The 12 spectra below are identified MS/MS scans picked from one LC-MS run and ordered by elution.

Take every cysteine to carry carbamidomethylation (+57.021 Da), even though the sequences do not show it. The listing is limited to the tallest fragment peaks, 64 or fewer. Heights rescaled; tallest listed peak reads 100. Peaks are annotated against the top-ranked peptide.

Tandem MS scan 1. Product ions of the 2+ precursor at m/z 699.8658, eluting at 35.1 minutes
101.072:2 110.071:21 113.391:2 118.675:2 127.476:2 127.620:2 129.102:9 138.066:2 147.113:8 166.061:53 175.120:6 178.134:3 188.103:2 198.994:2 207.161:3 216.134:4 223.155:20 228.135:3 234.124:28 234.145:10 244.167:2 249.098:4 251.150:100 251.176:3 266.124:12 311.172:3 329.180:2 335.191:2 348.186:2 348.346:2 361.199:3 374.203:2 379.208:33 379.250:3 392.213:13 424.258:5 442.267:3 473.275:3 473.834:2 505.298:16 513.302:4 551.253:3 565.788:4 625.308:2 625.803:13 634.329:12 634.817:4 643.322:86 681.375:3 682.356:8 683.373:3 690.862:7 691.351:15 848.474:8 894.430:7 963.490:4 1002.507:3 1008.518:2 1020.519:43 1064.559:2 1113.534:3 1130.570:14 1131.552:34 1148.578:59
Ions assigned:
101.07 immonium Q
110.07 immonium H
129.10 y1-H2O+
147.11 y1+
216.13 y2-H2O+
223.16 a2+
234.15 y2+
251.15 b2+
266.12 int(HQ)
335.19 y3+
361.20 b3-H2O+
374.20 y4-H2O+
379.21 b3+
392.21 y4+
505.30 y5+
551.25 b5+
565.79 y11-H2O++
643.32 y12++
690.86 parent-H2O++
691.35 parent-NH3++
848.47 y8+
894.43 b8+
963.49 y9+
1002.51 y10-H2O+
1020.52 y10+
1130.57 y11-H2O+
1131.55 y11-NH3+
1148.58 y11+
Putative peptide: IHQGDTIELGTSK
Match probability: 99%
Formula: C59H99N17O22 | Precursor error: +1.4 ppm | Bond coverage: 10 of 12 | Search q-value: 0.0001

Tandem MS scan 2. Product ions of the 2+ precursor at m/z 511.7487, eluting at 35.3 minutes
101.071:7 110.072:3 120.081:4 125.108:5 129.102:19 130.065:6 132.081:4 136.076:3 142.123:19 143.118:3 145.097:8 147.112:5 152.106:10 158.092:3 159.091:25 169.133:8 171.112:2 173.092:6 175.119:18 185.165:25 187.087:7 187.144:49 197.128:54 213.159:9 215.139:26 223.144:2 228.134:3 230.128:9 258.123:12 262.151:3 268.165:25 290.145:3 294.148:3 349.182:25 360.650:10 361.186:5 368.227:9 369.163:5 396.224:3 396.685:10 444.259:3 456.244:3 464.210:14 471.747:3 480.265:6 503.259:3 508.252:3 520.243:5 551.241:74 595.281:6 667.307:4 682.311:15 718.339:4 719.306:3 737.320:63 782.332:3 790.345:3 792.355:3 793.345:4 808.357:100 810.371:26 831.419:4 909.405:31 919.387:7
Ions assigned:
145.10 int(TA-CO)
158.09 y1-NH3+
159.09 immonium W
173.09 int(TA)
175.12 y1+
187.14 a2+
197.13 b2-H2O+
215.14 b2+
230.13 int(AW-CO)
258.12 int(AW)
262.15 y2+
268.17 b3-H2O+
349.18 y3+
360.65 y6-NH3++
369.16 y6++
464.21 y4+
551.24 y5+
719.31 y6-H2O+
737.32 y6+
790.35 y7-H2O+
808.36 y7+
909.41 y8+
Putative peptide: LTAWSDSSR
Match probability: 99%
Formula: C43H67N13O16 | Precursor error: -0.0 ppm | Bond coverage: 8 of 8 | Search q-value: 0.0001
Likely co-fragmented peptide: LVQSSFADR/2 at m/z 511.77, with b2+ 213.16, y2+ 290.15, y4+ 508.25, y5+ 595.28, y6+ 682.31, y7+ 810.37

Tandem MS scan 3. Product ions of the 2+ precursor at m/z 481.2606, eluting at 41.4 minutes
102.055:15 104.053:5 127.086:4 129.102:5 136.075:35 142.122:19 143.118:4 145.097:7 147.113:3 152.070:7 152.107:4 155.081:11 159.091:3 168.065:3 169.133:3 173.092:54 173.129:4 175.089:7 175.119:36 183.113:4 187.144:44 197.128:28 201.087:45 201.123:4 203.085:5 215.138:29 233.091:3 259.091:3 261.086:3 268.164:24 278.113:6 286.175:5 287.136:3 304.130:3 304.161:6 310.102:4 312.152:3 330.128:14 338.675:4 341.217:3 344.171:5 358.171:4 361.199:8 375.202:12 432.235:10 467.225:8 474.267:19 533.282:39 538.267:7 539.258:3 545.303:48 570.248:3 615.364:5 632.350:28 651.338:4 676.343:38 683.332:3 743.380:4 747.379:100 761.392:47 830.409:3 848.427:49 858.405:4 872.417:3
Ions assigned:
102.06 immonium E
104.05 immonium M
145.10 int(TA-CO)
155.08 int(TA-H2O)
173.09 int(TA)
175.09 int(AM-CO)
175.12 y1+
187.14 a2+
197.13 b2-H2O+
201.09 int(AE)
203.09 int(AM)
215.14 b2+
268.16 b3-H2O+
286.18 b3+
287.14 y2-NH3+
304.13 int(TAM)
304.16 y2+
338.68 y6++
358.17 y3-NH3+
474.27 y4+
545.30 y5+
676.34 y6+
747.38 y7+
830.41 y8-H2O+
848.43 y8+
Putative peptide: ITAMAVAER
Match probability: 99%
Formula: C40H72N12O13S | Precursor error: +0.4 ppm | Bond coverage: 7 of 8 | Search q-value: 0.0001

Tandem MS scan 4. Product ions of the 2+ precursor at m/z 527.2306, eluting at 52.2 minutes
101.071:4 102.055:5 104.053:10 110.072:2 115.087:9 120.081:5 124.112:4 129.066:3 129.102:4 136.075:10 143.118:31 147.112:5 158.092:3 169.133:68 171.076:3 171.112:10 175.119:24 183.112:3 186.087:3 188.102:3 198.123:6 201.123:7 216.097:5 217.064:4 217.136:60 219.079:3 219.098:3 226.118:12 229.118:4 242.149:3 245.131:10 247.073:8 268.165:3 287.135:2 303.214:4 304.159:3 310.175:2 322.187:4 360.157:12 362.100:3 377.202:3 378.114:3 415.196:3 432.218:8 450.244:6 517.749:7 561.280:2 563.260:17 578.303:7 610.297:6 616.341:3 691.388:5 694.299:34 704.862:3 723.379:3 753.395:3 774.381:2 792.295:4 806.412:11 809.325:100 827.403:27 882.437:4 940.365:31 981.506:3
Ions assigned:
101.07 immonium Q
102.06 immonium E
104.05 immonium M
158.09 y1-NH3+
175.12 y1+
217.14 a2+
219.08 int(MD-CO)
245.13 b2+
247.07 int(MD)
287.14 y2-NH3+
304.16 y2+
360.16 b3+
378.11 int(MDM)
415.20 y3-NH3+
432.22 y3+
563.26 y4+
694.30 y5+
792.30 y6-NH3+
809.33 y6+
940.37 y7+
Putative peptide: LMDMMQER
Match probability: 99%
Formula: C41H72N12O14S3 | Precursor error: +1.3 ppm | Bond coverage: 7 of 7 | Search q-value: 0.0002

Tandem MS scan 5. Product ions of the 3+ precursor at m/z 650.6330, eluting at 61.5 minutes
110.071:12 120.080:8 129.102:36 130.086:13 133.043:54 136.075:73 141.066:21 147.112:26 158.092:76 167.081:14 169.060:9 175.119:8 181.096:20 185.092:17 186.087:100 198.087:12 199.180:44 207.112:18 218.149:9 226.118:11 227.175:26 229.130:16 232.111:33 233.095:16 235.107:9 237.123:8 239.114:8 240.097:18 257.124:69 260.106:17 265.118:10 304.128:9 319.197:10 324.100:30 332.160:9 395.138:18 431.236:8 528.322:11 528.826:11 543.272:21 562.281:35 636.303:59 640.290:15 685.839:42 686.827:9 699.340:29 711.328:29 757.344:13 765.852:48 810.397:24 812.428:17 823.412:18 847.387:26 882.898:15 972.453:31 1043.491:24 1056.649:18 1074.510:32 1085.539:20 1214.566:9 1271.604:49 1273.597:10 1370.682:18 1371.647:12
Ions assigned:
110.07 immonium H
129.10 y1-H2O+
130.09 y1-NH3+
133.04 immonium C(cam)
136.08 immonium Y
147.11 y1+
158.09 a2+
169.06 b2-NH3+
186.09 b2+
207.11 int(AY-CO)
218.15 y2+
229.13 a3+
232.11 int(CV-CO)
235.11 int(AY)
239.11 b3-H2O+
240.10 b3-NH3+
257.12 b3+
260.11 int(CV)
319.20 y3+
324.10 int(YC)
395.14 int(AYC)
543.27 y10++
562.28 y6+
636.30 y12++
685.84 y13++
699.34 y7+
757.34 y14-NH3++
765.85 y14++
812.43 y8+
847.39 y15++
882.90 y16++
972.45 y9+
1085.54 y10+
1271.60 y12+
Putative peptide: NAAYCVGELCLHGGETAK
Match probability: 99%
Formula: C81H128N24O28S2 | Precursor error: +0.0 ppm | Bond coverage: 13 of 17 | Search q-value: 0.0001

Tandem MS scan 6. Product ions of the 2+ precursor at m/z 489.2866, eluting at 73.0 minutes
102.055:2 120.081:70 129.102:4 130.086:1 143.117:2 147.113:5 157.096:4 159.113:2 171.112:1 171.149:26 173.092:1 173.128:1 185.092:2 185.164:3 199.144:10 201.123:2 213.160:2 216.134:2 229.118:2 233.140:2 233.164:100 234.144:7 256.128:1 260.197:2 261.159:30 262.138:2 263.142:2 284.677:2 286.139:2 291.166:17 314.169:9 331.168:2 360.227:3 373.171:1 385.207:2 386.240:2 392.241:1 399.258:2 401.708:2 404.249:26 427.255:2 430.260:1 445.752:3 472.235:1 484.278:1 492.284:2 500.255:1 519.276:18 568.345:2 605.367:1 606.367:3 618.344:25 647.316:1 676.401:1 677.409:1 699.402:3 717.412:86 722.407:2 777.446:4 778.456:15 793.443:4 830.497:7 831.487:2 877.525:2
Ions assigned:
120.08 immonium F
129.10 y1-H2O+
130.09 y1-NH3+
143.12 int(IG-CO)
147.11 y1+
171.11 int(IG)
171.15 int(VV-CO)
185.16 int(IV-CO)
199.14 int(VV)
201.12 int(DI-CO)
213.16 int(IV)
216.13 y2-H2O+
229.12 int(DI)
233.16 a2+
234.14 y2+
261.16 b2+
286.14 int(DIG)
291.17 y3+
314.17 int(VVD)
360.23 b3+
373.17 int(DIGS)
385.21 int(VDIG)
386.24 y4-H2O+
404.25 y4+
427.26 int(IVVD)
519.28 y5+
618.34 y6+
699.40 y7-H2O+
717.41 y7+
830.50 y8+
Putative peptide: FIVVDIGSK
Match probability: 99%
Formula: C46H76N10O13 | Precursor error: -0.7 ppm | Bond coverage: 8 of 8 | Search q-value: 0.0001

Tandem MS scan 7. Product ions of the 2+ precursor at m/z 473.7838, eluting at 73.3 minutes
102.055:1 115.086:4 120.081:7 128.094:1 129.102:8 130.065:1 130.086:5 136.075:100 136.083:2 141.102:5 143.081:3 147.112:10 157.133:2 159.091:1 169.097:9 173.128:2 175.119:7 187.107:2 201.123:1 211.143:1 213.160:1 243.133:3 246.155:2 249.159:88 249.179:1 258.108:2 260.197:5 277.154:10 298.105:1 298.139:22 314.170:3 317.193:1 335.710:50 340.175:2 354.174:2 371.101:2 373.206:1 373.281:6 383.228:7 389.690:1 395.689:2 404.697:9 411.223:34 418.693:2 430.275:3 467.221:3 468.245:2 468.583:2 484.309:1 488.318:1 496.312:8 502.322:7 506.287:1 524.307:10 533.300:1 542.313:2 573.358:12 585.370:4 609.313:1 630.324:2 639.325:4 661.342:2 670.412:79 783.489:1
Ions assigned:
102.06 immonium E
129.10 y1-H2O+
130.09 y1-NH3+
136.08 immonium Y
141.10 int(PA-CO)
147.11 y1+
169.10 int(PA)
211.14 int(LP)
243.13 int(EL)
249.16 a2+
260.20 y2+
277.15 b2+
298.14 int(PAE)
314.17 int(AEL)
335.71 y6++
373.28 y3+
411.22 int(LPAE)
484.31 y4-H2O+
502.32 y4+
524.31 int(PAELL)
573.36 y5+
670.41 y6+
783.49 y7+
Putative peptide: YLPAELLK
Match probability: 99%
Formula: C46H75N9O12 | Precursor error: -0.5 ppm | Bond coverage: 7 of 7 | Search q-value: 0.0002

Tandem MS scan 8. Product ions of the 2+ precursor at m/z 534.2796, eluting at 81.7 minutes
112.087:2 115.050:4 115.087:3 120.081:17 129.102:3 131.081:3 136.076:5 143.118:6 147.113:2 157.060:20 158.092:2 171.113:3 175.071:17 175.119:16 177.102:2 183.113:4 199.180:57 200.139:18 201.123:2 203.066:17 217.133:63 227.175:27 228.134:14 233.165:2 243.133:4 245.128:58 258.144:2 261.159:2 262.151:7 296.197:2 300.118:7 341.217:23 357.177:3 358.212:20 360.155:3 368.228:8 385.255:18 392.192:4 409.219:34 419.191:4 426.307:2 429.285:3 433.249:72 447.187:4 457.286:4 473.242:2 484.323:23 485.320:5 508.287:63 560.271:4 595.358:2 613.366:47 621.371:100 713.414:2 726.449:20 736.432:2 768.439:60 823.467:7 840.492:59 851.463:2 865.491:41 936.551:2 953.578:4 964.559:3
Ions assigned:
112.09 immonium R-NH3
120.08 immonium F
158.09 y1-NH3+
175.07 a2+
175.12 y1+
203.07 b2+
217.13 int(PF-CO)
233.17 int(FL-CO)
245.13 int(PF)
261.16 int(FL)
262.15 y2+
300.12 b3+
358.21 int(PFL)
360.16 int(DPF)
392.19 y3-NH3+
409.22 y3+
419.19 a4+
433.25 y7++
447.19 b4+
508.29 y4+
560.27 b5+
621.37 y5+
768.44 y6+
865.49 y7+
Putative peptide: SDPFLVFSR
Match probability: 99%
Formula: C50H74N12O14 | Precursor error: -0.1 ppm | Bond coverage: 7 of 8 | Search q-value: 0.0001
Likely co-fragmented peptide: LLNIEVPLR/2 at m/z 533.84, with b2+ 227.18, b3+ 341.22, y3+ 385.26, y4+ 484.32, y5+ 613.37, y6+ 726.45, y7+ 840.49, y8+ 953.58

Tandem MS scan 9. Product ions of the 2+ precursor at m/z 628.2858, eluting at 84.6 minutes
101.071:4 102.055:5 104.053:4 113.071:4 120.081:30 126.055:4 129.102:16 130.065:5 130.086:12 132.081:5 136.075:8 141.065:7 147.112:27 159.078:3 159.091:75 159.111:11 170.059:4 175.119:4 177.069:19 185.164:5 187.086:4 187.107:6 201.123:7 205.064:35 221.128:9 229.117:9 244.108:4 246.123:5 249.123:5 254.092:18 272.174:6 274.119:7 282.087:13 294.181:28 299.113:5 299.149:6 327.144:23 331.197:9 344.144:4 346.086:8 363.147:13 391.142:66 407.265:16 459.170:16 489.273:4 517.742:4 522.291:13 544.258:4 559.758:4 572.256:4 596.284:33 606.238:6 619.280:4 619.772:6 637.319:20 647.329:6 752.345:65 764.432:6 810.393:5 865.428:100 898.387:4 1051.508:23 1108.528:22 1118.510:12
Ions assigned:
104.05 immonium M
120.08 immonium F
129.10 y1-H2O+
130.09 y1-NH3+
141.07 b2-CH4SO+
147.11 y1+
159.09 immonium W
177.07 a2+
201.12 int(ID-CO)
205.06 b2+
229.12 int(ID)
244.11 int(GW)
294.18 y2+
327.14 b3-CH4SO+
344.14 int(IDD)
346.09 int(DDD)
363.15 a3+
391.14 b3+
407.27 y3+
459.17 int(IDDD)
517.74 y8-NH3++
522.29 y4+
596.28 parent-CH4SO++
619.28 parent-H2O++
619.77 parent-NH3++
637.32 y5+
752.35 y6+
865.43 y7+
898.39 b8-CH4SO+
1051.51 y8+
1108.53 y9+
Putative peptide: M(+15.99)GWIDDDLFK
Match probability: 99%
Formula: C57H82N12O18S | Precursor error: -1.6 ppm | Bond coverage: 9 of 9 | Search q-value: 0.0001

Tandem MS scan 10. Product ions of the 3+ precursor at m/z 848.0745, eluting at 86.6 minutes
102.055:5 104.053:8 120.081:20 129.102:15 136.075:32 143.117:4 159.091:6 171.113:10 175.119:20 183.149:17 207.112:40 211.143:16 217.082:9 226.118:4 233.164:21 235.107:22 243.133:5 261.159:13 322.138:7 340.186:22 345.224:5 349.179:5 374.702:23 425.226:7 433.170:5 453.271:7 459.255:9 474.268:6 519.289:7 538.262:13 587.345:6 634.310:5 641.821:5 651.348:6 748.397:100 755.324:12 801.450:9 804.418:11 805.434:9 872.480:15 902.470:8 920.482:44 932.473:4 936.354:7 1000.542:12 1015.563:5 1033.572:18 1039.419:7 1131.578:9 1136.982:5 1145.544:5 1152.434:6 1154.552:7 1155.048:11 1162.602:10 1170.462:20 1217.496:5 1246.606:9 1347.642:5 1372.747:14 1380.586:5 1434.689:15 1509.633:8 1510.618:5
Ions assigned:
102.06 immonium E
104.05 immonium M
120.08 immonium F
136.08 immonium Y
175.12 y1+
183.15 int(PL-CO)
207.11 a2+
211.14 int(PL)
217.08 int(SE)
226.12 y3++
235.11 b2+
243.13 int(LE)
322.14 b3+
340.19 int(PLE)
374.70 y6++
425.23 y7++
433.17 b4-H2O+
453.27 int(PLEL)
538.26 y4+
634.31 y5-NH3+
651.35 y5+
748.40 y6+
755.32 b13++
902.47 y8-H2O+
920.48 y8+
1015.56 y9-H2O+
1033.57 y9+
1039.42 b9+
1145.54 y20-H2O++
1154.55 y20++
1155.05 y20++ isotope
1162.60 y10+
1170.46 b10+
1372.75 y12+
1380.59 b12+
1509.63 b13+
Putative peptide: AYSEEDTDKMPLELATPLSFER
Match probability: 99%
Formula: C111H172N26O40S | Precursor error: +2.8 ppm | Bond coverage: 13 of 21 | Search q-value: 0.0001
Likely co-fragmented peptide: LFSTDMQADVIEGLR/2 at m/z 847.93, with b2+ 261.16, y3+ 345.22, y4+ 474.27, y7+ 801.45, y8+ 872.48, y9+ 1000.54, y10+ 1131.58, y11+ 1246.61, y13+ 1434.69

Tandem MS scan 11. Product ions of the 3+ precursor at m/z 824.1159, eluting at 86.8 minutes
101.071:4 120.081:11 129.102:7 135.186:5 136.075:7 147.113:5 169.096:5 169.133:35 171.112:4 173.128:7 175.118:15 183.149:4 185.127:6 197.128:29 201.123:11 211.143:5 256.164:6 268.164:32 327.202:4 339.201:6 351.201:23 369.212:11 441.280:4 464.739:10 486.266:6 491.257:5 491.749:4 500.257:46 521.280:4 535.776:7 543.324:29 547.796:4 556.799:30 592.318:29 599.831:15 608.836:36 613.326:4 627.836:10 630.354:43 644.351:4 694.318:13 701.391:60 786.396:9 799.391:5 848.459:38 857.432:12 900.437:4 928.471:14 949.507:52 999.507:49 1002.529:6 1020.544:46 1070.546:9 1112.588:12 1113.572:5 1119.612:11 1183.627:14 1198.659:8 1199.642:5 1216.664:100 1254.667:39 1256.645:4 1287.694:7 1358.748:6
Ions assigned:
101.07 immonium Q
120.08 immonium F
169.10 int(AP)
169.13 int(PV-CO)
171.11 int(VA)
173.13 a2+
175.12 y1+
185.13 int(AL)
197.13 int(PV)
201.12 b2+
256.16 int(AAL)
268.16 int(APV)
327.20 int(AAAL)
339.20 int(AAPV)
351.20 y7++
369.21 int(PVAT)
464.74 b9++
491.26 b10-H2O++
491.75 b10-NH3++
500.26 b10++
543.32 y5+
547.80 b11-H2O++
556.80 b11++
592.32 b12++
599.83 y12-H2O++
608.84 y12++
613.33 y6-NH3+
627.84 b13++
630.35 y6+
644.35 y13++
701.39 y7+
786.40 b7+
848.46 y8+
857.43 b8+
928.47 b9+
949.51 y9+
999.51 b10+
1002.53 y10-H2O+
1020.54 y10+
1112.59 b11+
1119.61 y11+
1183.63 b12+
1198.66 y12-H2O+
1199.64 y12-NH3+
1216.66 y12+
1254.67 b13+
1287.69 y13+
1358.75 y14+
Putative peptide: SLDQDKVAAALAAPVATFASPTAVR
Match probability: 99%
Formula: C109H180N30O35 | Precursor error: +1.3 ppm | Bond coverage: 16 of 24 | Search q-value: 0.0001

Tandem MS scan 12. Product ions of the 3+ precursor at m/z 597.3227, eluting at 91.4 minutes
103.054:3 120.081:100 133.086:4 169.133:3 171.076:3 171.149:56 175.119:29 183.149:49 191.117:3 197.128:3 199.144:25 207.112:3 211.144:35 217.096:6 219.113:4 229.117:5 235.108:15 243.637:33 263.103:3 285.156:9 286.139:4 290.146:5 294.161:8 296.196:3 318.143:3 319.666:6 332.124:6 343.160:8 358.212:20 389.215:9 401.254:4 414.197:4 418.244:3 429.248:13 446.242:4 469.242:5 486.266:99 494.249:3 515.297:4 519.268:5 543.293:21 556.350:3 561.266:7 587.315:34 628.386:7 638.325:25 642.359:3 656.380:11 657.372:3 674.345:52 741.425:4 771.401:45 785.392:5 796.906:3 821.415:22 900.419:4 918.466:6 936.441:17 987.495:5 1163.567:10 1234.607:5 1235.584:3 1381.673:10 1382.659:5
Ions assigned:
120.08 immonium F
169.13 int(VP-CO)
171.15 a2+
175.12 y1+
183.15 int(PI-CO)
191.12 int(FA-CO)
197.13 int(VP)
199.14 b2+
207.11 int(FS-CO)
211.14 int(PI)
217.10 int(FS-H2O)
219.11 int(FA)
229.12 int(LD)
235.11 int(FS)
243.64 y4++
263.10 int(DF)
285.16 y5-H2O++
286.14 int(GLD)
290.15 y2+
294.16 y5++
296.20 b3+
343.16 int(GGLD)
358.21 int(PIF)
389.22 y3+
429.25 int(PIFA)
469.24 y4-NH3+
486.27 y4+
543.29 int(PIFAGG)
556.35 b5+
587.32 y5+
674.35 y6+
741.43 b8+
821.42 y7+
936.44 y8+
1163.57 y11+
1234.61 y12+
1381.67 y13+
Putative peptide: VVPIFAGGLDFSTPVDR
Match probability: 99%
Formula: C83H128N20O24 | Precursor error: +2.9 ppm | Bond coverage: 14 of 16 | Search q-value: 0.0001

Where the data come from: The sample analysed here came from Marchantia polymorpha. The enzyme used for digestion was trypsin. The measurements used Q Exactive Plus as the mass spectrometer and HCD for fragmentation.